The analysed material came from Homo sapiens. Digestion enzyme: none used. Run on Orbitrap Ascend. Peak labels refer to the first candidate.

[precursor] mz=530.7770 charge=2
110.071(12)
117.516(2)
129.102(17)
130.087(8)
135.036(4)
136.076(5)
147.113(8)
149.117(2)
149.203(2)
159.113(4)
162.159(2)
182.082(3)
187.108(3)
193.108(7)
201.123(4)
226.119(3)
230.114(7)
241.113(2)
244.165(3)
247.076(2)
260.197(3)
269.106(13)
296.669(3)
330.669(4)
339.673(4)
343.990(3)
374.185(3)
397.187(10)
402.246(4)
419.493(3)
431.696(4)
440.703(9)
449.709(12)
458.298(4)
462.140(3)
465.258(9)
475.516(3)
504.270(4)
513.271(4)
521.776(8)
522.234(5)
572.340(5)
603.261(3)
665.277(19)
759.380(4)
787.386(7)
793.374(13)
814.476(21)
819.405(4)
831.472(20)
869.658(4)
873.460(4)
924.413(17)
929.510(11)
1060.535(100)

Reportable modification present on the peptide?
Modifications to report: none.

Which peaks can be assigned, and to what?
- y1 +K, 147.113
- y2 +I, 260.197
- y4 +PT, 458.298
- y5 +N, 572.340
- y7 +NK, 814.476
- y8 +D, 929.510
- y8 2+, 465.258
- b2 +MD, 247.076
- b5 +NKN, 603.261
- y1-H2O, 129.102
- y1-NH3, 130.087
- p-H2O 2+, 521.776

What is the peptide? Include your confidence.
  MDNKNPTIK, 0.99

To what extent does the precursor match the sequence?
m/z calculated: 530.7764. Resulting error: +1.1 ppm.

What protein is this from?
Cytoskeleton-associated protein 5 (CKAP5, Q14008), residues 405 to 413.

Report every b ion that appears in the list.
b2 and b5.